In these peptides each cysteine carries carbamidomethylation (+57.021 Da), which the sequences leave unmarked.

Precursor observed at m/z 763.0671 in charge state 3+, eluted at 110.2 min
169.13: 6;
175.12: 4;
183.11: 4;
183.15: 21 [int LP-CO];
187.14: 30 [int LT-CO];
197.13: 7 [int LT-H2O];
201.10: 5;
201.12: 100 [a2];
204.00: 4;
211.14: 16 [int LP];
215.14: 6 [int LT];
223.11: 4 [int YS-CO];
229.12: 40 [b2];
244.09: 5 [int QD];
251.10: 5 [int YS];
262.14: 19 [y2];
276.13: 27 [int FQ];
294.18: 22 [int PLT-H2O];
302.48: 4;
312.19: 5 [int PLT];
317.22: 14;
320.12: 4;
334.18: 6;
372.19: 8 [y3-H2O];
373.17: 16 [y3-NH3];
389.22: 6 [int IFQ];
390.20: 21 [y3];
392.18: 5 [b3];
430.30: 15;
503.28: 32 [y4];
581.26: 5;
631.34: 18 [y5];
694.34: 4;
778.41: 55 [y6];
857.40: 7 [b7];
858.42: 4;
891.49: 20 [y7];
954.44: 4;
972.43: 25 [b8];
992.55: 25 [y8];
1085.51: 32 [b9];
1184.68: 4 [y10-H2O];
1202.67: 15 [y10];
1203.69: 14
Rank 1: DLYSSYKDLPLTIFQIQDK
Probability correct: 99%
Modified residues: none
Elemental formula: C106H163N23O33
Calculated monoisotopic mass: 2286.1784 Da
Error: +0.5 ppm
Matched intensity: 86%
Bond coverage: 12 of 18
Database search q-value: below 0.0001
Measured neutral mass: 2286.179 Da
Order taken from the database: D1-L2, S4-K7, P10-L11, D18-K19

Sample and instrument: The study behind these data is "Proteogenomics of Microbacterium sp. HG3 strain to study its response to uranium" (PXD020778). The sample was taken from Microbacterium sp. Proteins were separated by SDS-PAGE, gel bands were excised and digested with trypsin, and peptides were analysed by nanoLC-MS/MS with a 180-min gradient on a Q Exactive HF. Experimental condition: strain: HG3. enzyme=trypsin. Analysis was carried out on Q Exactive HF.